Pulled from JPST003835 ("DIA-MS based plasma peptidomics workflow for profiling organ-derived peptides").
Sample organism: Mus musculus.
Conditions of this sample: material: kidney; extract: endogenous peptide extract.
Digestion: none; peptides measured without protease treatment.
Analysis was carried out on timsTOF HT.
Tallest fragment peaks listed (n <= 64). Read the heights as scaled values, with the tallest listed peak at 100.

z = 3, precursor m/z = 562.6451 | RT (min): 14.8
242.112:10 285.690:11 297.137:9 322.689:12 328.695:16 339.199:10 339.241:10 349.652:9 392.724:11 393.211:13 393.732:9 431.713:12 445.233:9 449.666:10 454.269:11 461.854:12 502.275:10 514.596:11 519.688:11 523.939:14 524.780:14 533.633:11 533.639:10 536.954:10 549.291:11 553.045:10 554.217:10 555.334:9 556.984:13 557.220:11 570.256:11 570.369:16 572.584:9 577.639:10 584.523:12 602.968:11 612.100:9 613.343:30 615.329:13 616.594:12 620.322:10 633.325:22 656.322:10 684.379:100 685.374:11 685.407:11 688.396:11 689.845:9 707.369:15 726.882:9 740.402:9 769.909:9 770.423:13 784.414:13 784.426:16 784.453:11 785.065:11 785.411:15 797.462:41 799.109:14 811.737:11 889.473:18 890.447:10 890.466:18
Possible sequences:
1. QRLAGSALPDKLSDKS - 90%
Chemical formula: C71H124N22O25; Theoretical neutral mass: 1684.9108 Da; Mass error: +1.6 ppm; Matched intensity: 30%; Cleavages seen: 6 of 15; Source protein: Rho guanine nucleotide exchange factor 12 (Arhgef12, Q8R4H2); Position in protein: 1528-1543; Species: Mus musculus
Assignments: 339.199 [y6(2+)] | 445.233 [y8(2+)] | 454.269 [int. LPDK] | 549.291 [y5] | 613.343 [b6] | 656.322 [int. PDKLSD] | 684.379 [b7] | 726.882 [b14(2+)] | 770.423 [y15-18(2+)] | 797.462 [b8] | 889.473 [y8]